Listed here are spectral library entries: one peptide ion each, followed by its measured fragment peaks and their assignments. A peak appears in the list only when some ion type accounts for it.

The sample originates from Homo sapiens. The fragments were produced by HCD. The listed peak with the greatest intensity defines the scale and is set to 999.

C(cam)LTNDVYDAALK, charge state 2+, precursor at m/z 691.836
129.102 147 y1-H2O
130.086 104 y1-NH3
133.043 178 a1
136.076 99 immonium Y
147.113 215 y1
198.088 33 TN-H2O internal
215.139 36 LT internal
216.098 57 TN internal
246.127 999 a2
260.197 81 y2
274.123 258 b2
331.235 62 y3
375.170 136 b3
402.272 126 y4
517.299 91 y5
587.212 33 b5-NH3
680.363 212 y6
682.829 42 p-H2O²⁺
683.328 77 p-NH3²⁺
779.437 113 y7
894.456 93 y8
1008.501 154 y9
1092.520 39 y10-NH3
1109.549 418 y10
Confidence: confident